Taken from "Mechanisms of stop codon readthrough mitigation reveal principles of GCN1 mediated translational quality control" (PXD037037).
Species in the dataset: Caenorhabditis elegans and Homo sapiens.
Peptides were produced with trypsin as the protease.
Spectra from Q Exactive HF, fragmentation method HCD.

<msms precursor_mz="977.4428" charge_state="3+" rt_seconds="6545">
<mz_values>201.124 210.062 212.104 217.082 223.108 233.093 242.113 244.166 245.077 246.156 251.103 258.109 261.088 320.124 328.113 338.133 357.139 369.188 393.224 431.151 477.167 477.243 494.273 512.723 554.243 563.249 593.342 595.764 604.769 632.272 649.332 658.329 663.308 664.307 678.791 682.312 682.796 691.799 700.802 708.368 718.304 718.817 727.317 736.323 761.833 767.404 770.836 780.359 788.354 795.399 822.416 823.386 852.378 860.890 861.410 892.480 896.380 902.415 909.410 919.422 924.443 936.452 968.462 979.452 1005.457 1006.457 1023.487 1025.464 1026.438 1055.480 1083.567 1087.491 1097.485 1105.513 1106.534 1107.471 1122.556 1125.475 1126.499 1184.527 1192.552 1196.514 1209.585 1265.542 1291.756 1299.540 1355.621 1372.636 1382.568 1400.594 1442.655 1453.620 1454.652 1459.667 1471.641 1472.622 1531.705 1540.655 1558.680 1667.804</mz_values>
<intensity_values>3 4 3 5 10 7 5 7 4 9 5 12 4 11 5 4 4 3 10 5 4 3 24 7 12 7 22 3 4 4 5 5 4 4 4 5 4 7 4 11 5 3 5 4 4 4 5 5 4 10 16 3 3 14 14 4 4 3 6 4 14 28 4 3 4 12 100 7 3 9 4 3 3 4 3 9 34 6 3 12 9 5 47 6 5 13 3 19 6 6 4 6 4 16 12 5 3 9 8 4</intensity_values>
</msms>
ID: SSTPATHLEMEDTASYSVSNNDVTFAR
Probability: 0.99
Mods: none
Formula: C122H188N34O48S
Intensity explained: 70%
Bond coverage: 19 of 26
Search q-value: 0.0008
From protein: Zinc finger protein-like 1 homolog (Y45G12B.2, Q9N4Y9)
Position in protein: 169-195
Precursor neutral mass: 2929.307 Da
Peak assignments:
int(VT) 201.124
int(DT) 217.082
int(SY-CO) 223.108
int(EM-CO) 233.093
int(ED) 245.077
y2 246.156
int(SY) 251.103
b3-H2O 258.109
int(EM) 261.088
int(SYS-H2O) 320.124
int(SYS) 338.133
y3 393.224
int(SNND) 431.151
int(MEDT) 477.167
y4-NH3 477.243
y4 494.273
y5 593.342
int(PATHLE) 649.332
b7-H2O 664.307
b7 682.312
b13-H2O(2+) 691.799
b13(2+) 700.802
y6 708.368
b14-H2O(2+) 727.317
b14(2+) 736.323
a8 767.404
b15-H2O(2+) 770.836
b8 795.399
y7 822.416
y8-NH3 919.422
b9 924.443
y8 936.452
y9-NH3 1006.457
y9 1023.487
b10 1055.480
y10 1122.556
b11 1184.527
y11-NH3 1192.552
y11 1209.585
b12 1299.540
y12-NH3 1355.621
y12 1372.636
b13 1400.594
y13-NH3 1442.655
b14-H2O 1453.620
y13 1459.667
b14 1471.641
b15-H2O 1540.655
b15 1558.680